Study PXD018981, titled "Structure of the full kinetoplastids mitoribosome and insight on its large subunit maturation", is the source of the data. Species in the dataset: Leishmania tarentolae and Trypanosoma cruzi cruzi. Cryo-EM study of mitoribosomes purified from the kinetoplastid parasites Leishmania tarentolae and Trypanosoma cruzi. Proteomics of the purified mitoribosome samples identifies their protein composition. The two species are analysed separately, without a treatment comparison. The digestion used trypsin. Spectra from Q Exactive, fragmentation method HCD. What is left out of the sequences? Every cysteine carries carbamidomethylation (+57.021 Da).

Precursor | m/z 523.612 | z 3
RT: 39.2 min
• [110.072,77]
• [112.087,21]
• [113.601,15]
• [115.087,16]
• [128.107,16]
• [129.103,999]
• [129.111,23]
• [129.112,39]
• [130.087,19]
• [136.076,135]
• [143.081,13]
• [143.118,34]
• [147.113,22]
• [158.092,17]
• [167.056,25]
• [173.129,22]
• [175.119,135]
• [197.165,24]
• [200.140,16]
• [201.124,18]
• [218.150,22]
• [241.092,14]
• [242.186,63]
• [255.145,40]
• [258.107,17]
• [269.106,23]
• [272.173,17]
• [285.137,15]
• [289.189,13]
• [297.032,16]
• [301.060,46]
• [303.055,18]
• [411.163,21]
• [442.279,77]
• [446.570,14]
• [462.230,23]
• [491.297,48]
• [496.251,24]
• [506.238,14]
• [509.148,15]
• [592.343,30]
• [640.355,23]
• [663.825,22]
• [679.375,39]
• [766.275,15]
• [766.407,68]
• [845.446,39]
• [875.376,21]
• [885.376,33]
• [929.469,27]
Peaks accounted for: 175.119 is y(1), 491.297 is y(4), 592.343 is y(5), 679.375 is y(6), 766.407 is y(7), 929.469 is y(8), 640.355 is b(5), 158.092 is y(1)-NH3, 110.072 is imm. H, 112.087 is imm. R-NH3, 129.112 is imm. R, 136.076 is imm. Y
Suggested sequence: KFHNLYSSTSTKR
Estimated confidence: almost certain
Molecular formula: C69H109N21O21; Bonds covered: 6 of 12